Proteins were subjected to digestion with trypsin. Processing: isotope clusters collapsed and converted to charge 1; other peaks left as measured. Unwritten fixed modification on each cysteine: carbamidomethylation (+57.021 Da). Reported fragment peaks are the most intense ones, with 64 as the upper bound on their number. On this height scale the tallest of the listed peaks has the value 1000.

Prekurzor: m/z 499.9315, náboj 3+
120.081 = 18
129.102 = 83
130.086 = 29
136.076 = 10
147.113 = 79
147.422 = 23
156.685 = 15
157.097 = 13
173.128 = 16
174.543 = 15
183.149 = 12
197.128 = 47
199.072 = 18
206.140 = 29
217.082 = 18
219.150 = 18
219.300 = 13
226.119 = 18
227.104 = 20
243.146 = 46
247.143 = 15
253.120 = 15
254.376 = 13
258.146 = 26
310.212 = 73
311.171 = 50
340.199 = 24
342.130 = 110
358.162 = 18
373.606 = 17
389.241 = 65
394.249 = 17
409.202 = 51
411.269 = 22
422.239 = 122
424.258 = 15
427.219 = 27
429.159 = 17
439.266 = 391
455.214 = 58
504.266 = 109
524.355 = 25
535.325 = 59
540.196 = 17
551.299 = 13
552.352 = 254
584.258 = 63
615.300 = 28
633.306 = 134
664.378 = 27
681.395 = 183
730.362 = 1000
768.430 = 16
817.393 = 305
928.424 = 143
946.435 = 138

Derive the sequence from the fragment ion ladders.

The precursor sits at m/z 499.9315 with charge 3+, so the neutral mass is 1496.773 Da.

y ladder, starting at 19.018 for water plus a proton, read from the C-terminus:
y1 147.113: +128.095 = K
y3 389.241: +242.128 = a gap that may be E + L/I, or K + N (this step gives no order)
y4 504.266: +115.025 = D
y5 633.306: +129.040 = E
y6 730.362: +97.056 = P
y7 817.393: +87.031 = S
y8 946.435: +129.042 = E
Delta (MH+ - last y): 551.34 = a gap (residues unknown)

From a start of one proton (1.007), the b ions read from the N-terminal end:
b2 243.146: +242.139 = a gap that may be E + L/I, or K + N (this step gives no order)
b3 340.199: +97.053 = P
b4 439.266: +99.067 = V
b5 552.352: +113.086 = L/I
b6 681.395: +129.043 = E
b7 768.430: +87.035 = S

That gives <242.139>PVLESPED<242.128>K; these steps do not settle the rest. L is written for L/I.

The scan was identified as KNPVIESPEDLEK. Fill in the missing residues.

242.139: KN, 242.138 by calculation
242.128: LE, 242.127 by calculation
Whole peptide: calculated 1496.772 Da, measured 1496.773.

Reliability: very high, 99%
Ion assignments:
129.102  y1-H2O
130.086  y1-NH3
147.113  y1
197.128  internal-PV
199.072  internal-ES-H2O
217.082  internal-ES
226.119  b2-NH3
227.104  internal-PE
243.146  b2
258.146  y2-H2O
310.212  internal-PVI
311.171  internal-NPV
340.199  b3
342.130  internal-PED
358.162  internal-EDL
389.241  y3
409.202  y7 2+
411.269  a4
422.239  b4-NH3
424.258  internal-NPVI
427.219  internal-IESP
439.266  b4
455.214  internal-PEDL
504.266  y4
524.355  a5
535.325  b5-NH3
552.352  b5
584.258  internal-PEDLE
615.300  y5-H2O
633.306  y5
681.395  b6
730.362  y6
768.430  b7
817.393  y7
928.424  y8-H2O
946.435  y8